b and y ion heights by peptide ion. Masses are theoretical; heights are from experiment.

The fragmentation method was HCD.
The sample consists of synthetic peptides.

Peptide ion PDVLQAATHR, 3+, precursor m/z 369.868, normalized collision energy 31
mz: 156.5926 ab: 12 ion: y2^2
mz: 175.1190 ab: 100 ion: y1
mz: 207.1164 ab: 14 ion: y3^2
mz: 213.0870 ab: 49 ion: b2
mz: 242.6350 ab: 10 ion: y4^2
mz: 312.1554 ab: 68 ion: b3
mz: 413.2256 ab: 90 ion: y3
mz: 425.2395 ab: 52 ion: b4
mz: 484.2627 ab: 70 ion: y4
mz: 553.2980 ab: 22 ion: b5
mz: 555.2997 ab: 86 ion: y5
mz: 683.3583 ab: 26 ion: y6
mz: 796.4424 ab: 18 ion: y7

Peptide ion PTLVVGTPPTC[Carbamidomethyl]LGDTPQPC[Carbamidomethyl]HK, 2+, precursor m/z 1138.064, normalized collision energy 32
mz: 147.1128 ab: 2 ion: y1
mz: 199.1077 ab: 24 ion: b2
mz: 284.1717 ab: 8 ion: y2
mz: 312.1918 ab: 57 ion: b3
mz: 411.2602 ab: 64 ion: b4
mz: 444.2024 ab: 4 ion: y3
mz: 510.3286 ab: 12 ion: b5
mz: 541.2551 ab: 46 ion: y4
mz: 567.3501 ab: 8 ion: b6
mz: 668.3978 ab: 9 ion: b7
mz: 755.8425 ab: 5 ion: y13^2
mz: 766.3665 ab: 39 ion: y6
mz: 804.3689 ab: 64 ion: y14^2
mz: 867.4141 ab: 45 ion: y7
mz: 982.4411 ab: 5 ion: y8
mz: 1039.4625 ab: 17 ion: y9
mz: 1152.5466 ab: 8 ion: y10
mz: 1312.5773 ab: 5 ion: y11
mz: 1413.6250 ab: 8 ion: y12
mz: 1510.6777 ab: 20 ion: y13
mz: 1607.7305 ab: 100 ion: y14
mz: 1708.7782 ab: 7 ion: y15
mz: 1765.7996 ab: 18 ion: y16
mz: 1864.8680 ab: 9 ion: y17

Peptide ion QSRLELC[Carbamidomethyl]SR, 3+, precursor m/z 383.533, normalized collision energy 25
mz: 131.5791 ab: 1 ion: y2^2
mz: 175.1190 ab: 8 ion: y1
mz: 211.5945 ab: 9 ion: y3^2
mz: 262.1510 ab: 31 ion: y2
mz: 268.1365 ab: 5 ion: y4^2
mz: 307.6665 ab: 1 ion: b5^2
mz: 372.1990 ab: 3 ion: b3
mz: 422.1816 ab: 100 ion: y3
mz: 467.2504 ab: 7 ion: y7^2
mz: 485.2831 ab: 1 ion: b4
mz: 487.7398 ab: 1 ion: b8^2
mz: 510.7664 ab: 43 ion: y8^2
mz: 535.2657 ab: 36 ion: y4
mz: 614.3256 ab: 8 ion: b5
mz: 664.3083 ab: 5 ion: y5
mz: 727.4097 ab: 2 ion: b6
mz: 777.3923 ab: 2 ion: y6

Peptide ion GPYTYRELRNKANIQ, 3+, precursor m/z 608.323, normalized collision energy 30
mz: 147.0764 ab: 100 ion: y1
mz: 155.0815 ab: 22 ion: b2
mz: 260.1605 ab: 20 ion: y2
mz: 318.1448 ab: 5 ion: b3
mz: 374.2034 ab: 1 ion: y3
mz: 419.1925 ab: 2 ion: b4
mz: 422.2434 ab: 2 ion: y7^2
mz: 434.2034 ab: 1 ion: b7^2
mz: 478.7854 ab: 33 ion: y8^2
mz: 568.7960 ab: 3 ion: b9^2
mz: 621.3573 ab: 2 ion: y10^2
mz: 625.8174 ab: 3 ion: b10^2
mz: 689.8649 ab: 10 ion: b11^2
mz: 702.8890 ab: 3 ion: y11^2
mz: 725.3835 ab: 16 ion: b12^2
mz: 753.4128 ab: 19 ion: y12^2
mz: 782.4050 ab: 99 ion: b13^2
mz: 834.9445 ab: 14 ion: y13^2
mz: 838.9470 ab: 73 ion: b14^2
mz: 867.3995 ab: 19 ion: b7